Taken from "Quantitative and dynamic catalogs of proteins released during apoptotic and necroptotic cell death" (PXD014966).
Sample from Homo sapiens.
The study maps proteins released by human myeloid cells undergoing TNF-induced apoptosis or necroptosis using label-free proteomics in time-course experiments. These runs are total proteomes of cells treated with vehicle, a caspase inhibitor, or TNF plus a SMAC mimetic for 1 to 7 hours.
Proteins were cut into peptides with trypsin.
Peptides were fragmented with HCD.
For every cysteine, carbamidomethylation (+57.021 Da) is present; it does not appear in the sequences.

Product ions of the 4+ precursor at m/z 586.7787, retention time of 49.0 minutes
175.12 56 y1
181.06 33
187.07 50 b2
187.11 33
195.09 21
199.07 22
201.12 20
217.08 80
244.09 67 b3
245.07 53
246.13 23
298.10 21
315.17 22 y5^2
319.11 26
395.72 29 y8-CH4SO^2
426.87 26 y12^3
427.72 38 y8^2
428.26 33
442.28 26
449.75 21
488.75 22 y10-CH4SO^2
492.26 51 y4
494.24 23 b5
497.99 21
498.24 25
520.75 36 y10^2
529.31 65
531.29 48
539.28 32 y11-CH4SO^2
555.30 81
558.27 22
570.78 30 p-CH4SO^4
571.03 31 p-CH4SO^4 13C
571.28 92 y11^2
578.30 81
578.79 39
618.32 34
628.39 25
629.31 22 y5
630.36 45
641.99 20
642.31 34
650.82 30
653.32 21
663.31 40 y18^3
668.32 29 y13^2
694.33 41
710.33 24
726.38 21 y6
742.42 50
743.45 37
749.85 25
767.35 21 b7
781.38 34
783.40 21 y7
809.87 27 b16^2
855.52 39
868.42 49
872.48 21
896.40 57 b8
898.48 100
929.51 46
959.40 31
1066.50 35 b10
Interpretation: DAGLHCLELGHTGEAGPHAM[Oxidation]VR 99%
Molecular formula: C97H154N32O32S2
Theoretical neutral mass: 2343.0848 Da
Matched intensity: 37%
Bond coverage: 16 of 21
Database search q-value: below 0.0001
Protein match: Phosphoribosylformylglycinamidine synthase (PFAS, O15067)
Residues: 970-991
Precursor neutral mass: 2343.086 Da
Residues whose order the peaks leave open: D1-A2, C6-L7, G13-E14, A19-V21